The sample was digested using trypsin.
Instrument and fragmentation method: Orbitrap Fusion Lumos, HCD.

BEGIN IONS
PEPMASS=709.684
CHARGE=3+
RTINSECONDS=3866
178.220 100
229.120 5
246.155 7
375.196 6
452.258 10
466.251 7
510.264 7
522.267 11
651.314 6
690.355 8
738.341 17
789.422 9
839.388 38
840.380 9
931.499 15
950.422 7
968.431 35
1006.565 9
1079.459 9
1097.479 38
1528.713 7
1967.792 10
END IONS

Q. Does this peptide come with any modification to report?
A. Yes. The peptide carries the following: a diglycine remnant of ubiquitin on K3.

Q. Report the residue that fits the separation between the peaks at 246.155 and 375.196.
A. The residue matching the gap of 129.041 is glutamate (E), residue mass 129.043.

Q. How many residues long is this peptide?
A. It has 18 residues.

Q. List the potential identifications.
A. LQK(gg)GGLGYVEETSEFEAR
Est. probability: 0.99

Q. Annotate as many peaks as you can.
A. 229.12 (int. VE), 246.16 (y2), 375.20 (y3), 466.25 (b8++), 522.27 (y4), 651.31 (y5), 738.34 (y6), 839.39 (y7), 931.50 (b8), 950.42 (y8-H2O), 968.43 (y8), 1079.46 (y9-H2O), 1097.48 (y9)